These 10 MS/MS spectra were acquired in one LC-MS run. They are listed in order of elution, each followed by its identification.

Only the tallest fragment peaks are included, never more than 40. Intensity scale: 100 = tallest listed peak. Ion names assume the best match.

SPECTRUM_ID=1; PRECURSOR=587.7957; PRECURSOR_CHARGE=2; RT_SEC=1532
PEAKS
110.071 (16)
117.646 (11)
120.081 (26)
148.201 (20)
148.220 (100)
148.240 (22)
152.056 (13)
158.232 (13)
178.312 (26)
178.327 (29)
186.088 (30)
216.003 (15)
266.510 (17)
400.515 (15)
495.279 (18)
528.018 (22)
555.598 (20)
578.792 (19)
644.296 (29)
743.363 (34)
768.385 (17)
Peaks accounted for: {"644.296": "y6", "743.363": "y7", "186.088": "b2", "578.792": "prec-H2O²⁺", "110.071": "H immonium", "120.081": "F immonium"}
Proposed peptide: ANFVVTGSHDK 0.90
Modifications: none | Chemical formula: C51H79N15O17 | Error: -0.8 ppm | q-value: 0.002

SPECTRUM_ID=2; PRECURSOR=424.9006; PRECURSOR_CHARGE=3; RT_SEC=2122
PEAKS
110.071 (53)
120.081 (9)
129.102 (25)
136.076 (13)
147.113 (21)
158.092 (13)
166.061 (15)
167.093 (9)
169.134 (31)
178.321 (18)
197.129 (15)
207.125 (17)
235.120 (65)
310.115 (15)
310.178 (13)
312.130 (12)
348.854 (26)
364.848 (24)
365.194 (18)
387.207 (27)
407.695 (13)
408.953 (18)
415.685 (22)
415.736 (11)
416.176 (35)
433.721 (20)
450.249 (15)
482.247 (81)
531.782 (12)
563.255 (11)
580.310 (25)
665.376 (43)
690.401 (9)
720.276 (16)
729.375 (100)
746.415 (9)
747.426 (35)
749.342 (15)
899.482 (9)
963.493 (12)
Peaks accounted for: {"729.375": "y6", "365.194": "y6²⁺", "433.721": "y7²⁺", "963.493": "y8", "482.247": "y8²⁺", "531.782": "y9²⁺", "580.310": "y10²⁺", "387.207": "y10³⁺", "158.092": "y1-NH3", "665.376": "y6-CH4SO", "450.249": "y8-CH4SO²⁺", "110.071": "H immonium"}
Proposed peptide: IPVPHPVM[Oxidation]NPR 0.99
Modifications: oxidation on M8 | Chemical formula: C57H93N17O14S | Error: -0.7 ppm | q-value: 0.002

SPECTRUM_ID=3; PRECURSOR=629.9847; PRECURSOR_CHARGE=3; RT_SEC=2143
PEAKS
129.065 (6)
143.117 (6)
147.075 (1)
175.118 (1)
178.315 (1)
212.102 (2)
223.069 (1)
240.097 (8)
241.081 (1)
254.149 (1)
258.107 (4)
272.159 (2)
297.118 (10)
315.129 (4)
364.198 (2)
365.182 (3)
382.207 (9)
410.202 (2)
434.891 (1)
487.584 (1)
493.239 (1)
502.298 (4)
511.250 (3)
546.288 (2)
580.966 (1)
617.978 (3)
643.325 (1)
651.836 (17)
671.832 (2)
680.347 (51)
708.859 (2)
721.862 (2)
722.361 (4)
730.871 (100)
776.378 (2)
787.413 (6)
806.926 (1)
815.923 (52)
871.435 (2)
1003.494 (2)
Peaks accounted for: {"175.118": "y1", "546.288": "y9²⁺", "651.836": "y11²⁺", "680.347": "y12²⁺", "730.871": "y13²⁺", "787.413": "y14²⁺", "815.923": "y15²⁺", "258.107": "b2", "315.129": "b3", "776.378": "y6-NH3", "643.325": "y11-NH3²⁺", "671.832": "y12-NH3²⁺", "721.862": "y13-H2O²⁺", "722.361": "y13-NH3²⁺", "806.926": "y15-H2O²⁺", "871.435": "y16-NH3²⁺", "240.097": "b2-H2O", "241.081": "b2-NH3", "297.118": "b3-H2O", "410.202": "b4-H2O", "511.250": "b5-H2O", "212.102": "int PN", "254.149": "int GIT-H2O", "272.159": "int GIT"}
Proposed peptide: EQGITGPNANINYANRR 0.90
Modifications: none | Chemical formula: C78H126N28O27 | Error: -1.3 ppm | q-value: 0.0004

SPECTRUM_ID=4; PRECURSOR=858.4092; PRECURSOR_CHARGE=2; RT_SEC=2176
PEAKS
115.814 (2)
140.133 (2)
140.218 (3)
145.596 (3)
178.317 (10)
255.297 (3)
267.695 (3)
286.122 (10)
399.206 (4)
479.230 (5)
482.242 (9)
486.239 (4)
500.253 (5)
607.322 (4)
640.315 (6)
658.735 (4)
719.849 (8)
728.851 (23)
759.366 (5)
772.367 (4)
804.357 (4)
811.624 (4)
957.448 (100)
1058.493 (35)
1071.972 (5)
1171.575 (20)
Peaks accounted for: {"957.448": "y10", "479.230": "y10²⁺", "1058.493": "y11", "1171.575": "y12", "728.851": "y15²⁺", "772.367": "y16²⁺", "759.366": "b8", "500.253": "y5-H2O", "719.849": "y15-H2O²⁺", "640.315": "b7-H2O", "286.122": "int PGM", "399.206": "int PGML"}
Proposed peptide: TASPGMLTPGGNNAANSR 0.90
Modifications: none | Chemical formula: C68H114N24O26S | Error: -1.1 ppm | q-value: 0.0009

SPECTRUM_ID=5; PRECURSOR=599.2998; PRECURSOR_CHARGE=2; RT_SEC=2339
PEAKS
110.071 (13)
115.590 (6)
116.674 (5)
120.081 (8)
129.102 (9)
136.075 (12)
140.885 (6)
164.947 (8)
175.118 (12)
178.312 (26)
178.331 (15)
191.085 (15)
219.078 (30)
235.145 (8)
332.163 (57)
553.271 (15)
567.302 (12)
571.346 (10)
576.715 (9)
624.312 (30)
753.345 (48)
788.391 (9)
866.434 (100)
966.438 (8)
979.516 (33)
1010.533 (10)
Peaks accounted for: {"175.118": "y1", "553.271": "y4", "624.312": "y5", "753.345": "y6", "866.434": "y7", "979.516": "y8", "219.078": "b2", "332.163": "b3", "191.085": "a2", "567.302": "prec-CH4SO²⁺", "136.075": "Y immonium"}
Proposed peptide: M[Oxidation]AIIEAYQSR 0.99
Modifications: oxidation on M1 | Chemical formula: C51H84N14O17S | Error: -0.8 ppm | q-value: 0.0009

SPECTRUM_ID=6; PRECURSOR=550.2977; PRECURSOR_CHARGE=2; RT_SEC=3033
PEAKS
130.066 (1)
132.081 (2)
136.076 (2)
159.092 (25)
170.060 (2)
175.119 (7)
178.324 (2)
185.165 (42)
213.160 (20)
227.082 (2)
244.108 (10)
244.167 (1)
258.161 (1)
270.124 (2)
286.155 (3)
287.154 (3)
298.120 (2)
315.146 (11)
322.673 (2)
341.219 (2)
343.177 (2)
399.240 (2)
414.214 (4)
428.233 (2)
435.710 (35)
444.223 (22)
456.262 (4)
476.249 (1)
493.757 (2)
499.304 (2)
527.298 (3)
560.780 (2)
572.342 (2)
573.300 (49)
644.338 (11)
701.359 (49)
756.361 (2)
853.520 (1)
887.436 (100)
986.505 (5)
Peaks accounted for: {"175.119": "y1", "476.249": "y4", "573.300": "y5", "287.154": "y5²⁺", "644.338": "y6", "322.673": "y6²⁺", "701.359": "y7", "887.436": "y8", "444.223": "y8²⁺", "986.505": "y9", "493.757": "y9²⁺", "213.160": "b2", "399.240": "b3", "456.262": "b4", "527.298": "b5", "435.710": "y8-NH3²⁺", "185.165": "a2", "499.304": "a5", "244.108": "int WG", "258.161": "int VW-CO", "286.155": "int VW", "315.146": "int WGA", "343.177": "int VWG", "414.214": "int VWGA", "159.092": "W immonium"}
Proposed peptide: IVWGAPSVDR 0.99
Modifications: none | Chemical formula: C50H78N14O14 | Error: -1.2 ppm | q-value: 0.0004

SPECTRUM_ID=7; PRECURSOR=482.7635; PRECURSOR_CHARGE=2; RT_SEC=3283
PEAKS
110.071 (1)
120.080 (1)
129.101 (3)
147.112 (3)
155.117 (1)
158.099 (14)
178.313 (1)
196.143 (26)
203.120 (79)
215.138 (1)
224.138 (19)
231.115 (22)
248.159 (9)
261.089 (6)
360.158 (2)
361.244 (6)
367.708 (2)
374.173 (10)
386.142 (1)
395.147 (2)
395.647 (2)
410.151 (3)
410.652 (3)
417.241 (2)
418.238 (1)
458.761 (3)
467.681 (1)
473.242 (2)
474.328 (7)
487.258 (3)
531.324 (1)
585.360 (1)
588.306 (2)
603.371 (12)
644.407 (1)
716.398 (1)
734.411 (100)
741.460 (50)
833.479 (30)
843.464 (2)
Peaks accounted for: {"147.112": "y1", "248.159": "y2", "361.244": "y3", "474.328": "y4", "603.371": "y5", "734.411": "y6", "367.708": "y6²⁺", "833.479": "y7", "417.241": "y7²⁺", "231.115": "b2", "129.101": "y1-H2O", "585.360": "y5-H2O", "716.398": "y6-H2O", "203.120": "a2", "215.138": "int IT", "261.089": "int ME", "360.158": "int VME", "374.173": "int MEI", "473.242": "int VMEI", "487.258": "int MEII"}
Proposed peptide: MVMEIITK 0.99
Modifications: none | Chemical formula: C42H77N9O12S2 | Error: -0.9 ppm | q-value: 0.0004

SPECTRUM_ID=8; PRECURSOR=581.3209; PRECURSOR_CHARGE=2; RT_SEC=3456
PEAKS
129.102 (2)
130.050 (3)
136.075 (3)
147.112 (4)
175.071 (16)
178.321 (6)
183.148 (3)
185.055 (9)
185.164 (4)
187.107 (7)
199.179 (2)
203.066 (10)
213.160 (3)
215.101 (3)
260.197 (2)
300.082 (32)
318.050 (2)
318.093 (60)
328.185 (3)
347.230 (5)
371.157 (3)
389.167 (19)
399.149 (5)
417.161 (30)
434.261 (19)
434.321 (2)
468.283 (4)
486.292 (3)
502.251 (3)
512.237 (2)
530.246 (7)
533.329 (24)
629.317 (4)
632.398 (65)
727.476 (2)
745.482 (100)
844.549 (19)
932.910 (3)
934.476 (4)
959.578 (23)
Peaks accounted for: {"147.112": "y1", "260.197": "y2", "347.230": "y3", "434.261": "y4", "533.329": "y5", "632.398": "y6", "745.482": "y7", "844.549": "y8", "959.578": "y9", "203.066": "b2", "318.093": "b3", "417.161": "b4", "530.246": "b5", "629.317": "b6", "129.102": "y1-H2O", "727.476": "y7-H2O", "185.055": "b2-H2O", "300.082": "b3-H2O", "399.149": "b4-H2O", "512.237": "b5-H2O", "175.071": "a2", "389.167": "a4", "502.251": "a5", "185.164": "int VI-CO", "187.107": "int VS", "213.160": "int VI", "215.101": "int DV", "328.185": "int DVI"}
Proposed peptide: DSDVIVVSSLK 0.99
Modifications: none | Chemical formula: C50H88N12O19 | Error: -1.4 ppm | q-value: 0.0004

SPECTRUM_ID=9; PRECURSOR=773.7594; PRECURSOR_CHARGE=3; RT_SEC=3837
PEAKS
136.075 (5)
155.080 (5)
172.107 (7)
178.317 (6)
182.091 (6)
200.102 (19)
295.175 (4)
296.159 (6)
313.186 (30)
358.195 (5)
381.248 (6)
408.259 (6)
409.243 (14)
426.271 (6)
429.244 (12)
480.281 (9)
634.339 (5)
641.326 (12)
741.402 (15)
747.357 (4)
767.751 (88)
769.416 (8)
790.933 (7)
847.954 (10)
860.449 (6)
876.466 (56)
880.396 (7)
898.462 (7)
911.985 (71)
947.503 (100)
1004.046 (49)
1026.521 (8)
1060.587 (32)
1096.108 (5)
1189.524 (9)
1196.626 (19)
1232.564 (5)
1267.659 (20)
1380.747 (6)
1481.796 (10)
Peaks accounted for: {"429.244": "y4", "641.326": "y6", "769.416": "y7", "898.462": "y8", "1026.521": "y9", "1196.626": "y11", "1267.659": "y12", "634.339": "y12²⁺", "1380.747": "y13", "1481.796": "y14", "741.402": "y14²⁺", "790.933": "y15²⁺", "847.954": "y16²⁺", "876.466": "y17²⁺", "911.985": "y18²⁺", "947.503": "y19²⁺", "1004.046": "y20²⁺", "1060.587": "y21²⁺", "1096.108": "y22²⁺", "200.102": "b2", "313.186": "b3", "426.271": "b4", "182.091": "b2-H2O", "295.175": "b3-H2O", "296.159": "b3-NH3", "408.259": "b4-H2O", "409.243": "b4-NH3", "480.281": "b5-NH3", "172.107": "a2", "767.751": "prec-H2O³⁺", "155.080": "int GP"}
Proposed peptide: QALLAAGNVTIAGLQEKPDQGPK 0.99
Modifications: none | Chemical formula: C101H171N29O33 | Error: -1.3 ppm | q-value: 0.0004

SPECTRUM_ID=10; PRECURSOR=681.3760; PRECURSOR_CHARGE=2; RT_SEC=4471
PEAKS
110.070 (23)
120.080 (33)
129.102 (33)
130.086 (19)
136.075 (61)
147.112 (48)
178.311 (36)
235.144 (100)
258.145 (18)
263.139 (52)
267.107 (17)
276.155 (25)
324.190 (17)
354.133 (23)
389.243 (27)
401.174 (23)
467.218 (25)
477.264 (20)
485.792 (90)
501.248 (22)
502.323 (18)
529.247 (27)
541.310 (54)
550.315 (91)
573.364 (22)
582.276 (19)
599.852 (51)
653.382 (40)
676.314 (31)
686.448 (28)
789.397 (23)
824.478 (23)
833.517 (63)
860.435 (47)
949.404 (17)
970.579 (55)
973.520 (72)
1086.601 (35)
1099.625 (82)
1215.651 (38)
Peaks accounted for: {"147.112": "y1", "276.155": "y2", "389.243": "y3", "502.323": "y4", "573.364": "y5", "686.448": "y6", "833.517": "y7", "970.579": "y8", "485.792": "y8²⁺", "1099.625": "y9", "550.315": "y9²⁺", "599.852": "y10²⁺", "263.139": "b2", "529.247": "b4", "676.314": "b5", "789.397": "b6", "860.435": "b7", "973.520": "b8", "1086.601": "b9", "1215.651": "b10", "129.102": "y1-H2O", "130.086": "y1-NH3", "258.145": "y2-H2O", "541.310": "y9-H2O²⁺", "235.144": "a2", "501.248": "a4", "110.070": "H immonium", "120.080": "F immonium", "136.075": "Y immonium"}
Proposed peptide: YVEHFLALLEK 0.99
Modifications: none | Chemical formula: C66H100N14O17 | Error: -1.2 ppm | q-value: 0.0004

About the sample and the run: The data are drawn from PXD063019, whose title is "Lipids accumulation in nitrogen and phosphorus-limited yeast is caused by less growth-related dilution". The study covers Yarrowia lipolytica and Rhodotorula toruloides. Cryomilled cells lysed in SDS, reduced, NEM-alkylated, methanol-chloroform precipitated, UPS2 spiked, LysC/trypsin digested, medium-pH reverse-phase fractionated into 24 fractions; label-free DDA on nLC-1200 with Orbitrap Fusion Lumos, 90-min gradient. Conditions of this sample: strain: IFO0880; material: cells; method: label-free data-dependent acquisition, Orbitrap Fusion Lumos. The digestion used trypsin. For these spectra the fragmentation method was HCD.